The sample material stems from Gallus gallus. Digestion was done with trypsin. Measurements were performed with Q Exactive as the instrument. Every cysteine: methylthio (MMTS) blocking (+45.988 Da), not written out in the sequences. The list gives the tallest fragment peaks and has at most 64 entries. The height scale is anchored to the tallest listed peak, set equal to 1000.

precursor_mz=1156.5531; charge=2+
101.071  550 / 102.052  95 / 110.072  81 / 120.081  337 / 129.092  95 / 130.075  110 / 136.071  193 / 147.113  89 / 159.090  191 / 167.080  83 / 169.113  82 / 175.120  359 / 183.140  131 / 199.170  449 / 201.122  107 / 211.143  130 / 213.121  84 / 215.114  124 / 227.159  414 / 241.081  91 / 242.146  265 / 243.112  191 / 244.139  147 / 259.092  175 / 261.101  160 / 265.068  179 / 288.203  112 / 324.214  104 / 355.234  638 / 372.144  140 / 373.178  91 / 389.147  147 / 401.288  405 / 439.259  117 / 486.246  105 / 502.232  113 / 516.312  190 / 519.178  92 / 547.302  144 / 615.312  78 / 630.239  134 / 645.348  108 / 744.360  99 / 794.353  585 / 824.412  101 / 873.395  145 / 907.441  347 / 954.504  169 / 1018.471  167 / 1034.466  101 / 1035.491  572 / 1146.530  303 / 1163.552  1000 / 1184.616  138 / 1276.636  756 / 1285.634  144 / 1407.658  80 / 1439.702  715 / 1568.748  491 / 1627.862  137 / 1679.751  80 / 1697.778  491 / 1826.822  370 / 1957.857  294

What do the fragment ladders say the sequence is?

The 2+ precursor ion, m/z 1156.5531, has neutral mass 2311.092 Da.

y ladder, starting at 19.018 for water plus a proton, read from the C-terminus:
y1 175.120: +156.102 = R
y2 288.203: +113.083 = L/I
y3 401.288: +113.085 = L/I
y4 516.312: +115.024 = D
y5 645.348: +129.036 = E
y6 794.353: +149.005 = C(+45.99)
y7 907.441: +113.088 = L/I
y8 1035.491: +128.050 = Q
y9 1163.552: +128.061 = Q
y10 1276.636: +113.084 = L/I
y11 1439.702: +163.066 = Y
y12 1568.748: +129.046 = E
y13 1697.778: +129.030 = E
y14 1826.822: +129.044 = E
y15 1957.857: +131.035 = M
MH+ minus the last y ion: 354.24 = a gap, left open

b series, reading in from the N-terminus, initial value a proton (1.007):
b? 355.234: +354.227 = a gap, left open
b? 615.312: +260.078 = a gap that may be E + M (this step gives no order)
b? 744.360: +129.048 = E
b? 873.395: +129.035 = E

What the steps support is <354.227>MEEEYLQQLCEDLLR; they leave the rest open. L is written for L/I.

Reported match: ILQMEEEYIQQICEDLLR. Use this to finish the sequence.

The gap of 354.227 is ILQ, calculated 354.227.
Whole peptide: calculated 2311.090 Da, measured 2311.092.

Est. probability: 0.99
Annotation: y_1 175.12; y_2 288.20; y_3 401.29; y_4 516.31; y_5 645.35; y_6 794.35; y_7 907.44; y_8 1035.49; y_9 1163.55; y_10 1276.64; y_11 1439.70; y_12 1568.75; y_13 1697.78; y_14 1826.82; y_15 1957.86; b_3 355.23; b_5 615.31; b_6 744.36; b_7 873.40; y_9-NH3 1146.53; y_13-H2O 1679.75; y_16-H2O²⁺ 1034.47; b_8-H2O 1018.47; int(EE-H2O) 241.08; int(EE) 259.09; int(QME) 389.15; int(LQME) 502.23; int(MEEE) 519.18; Imm-Q 101.07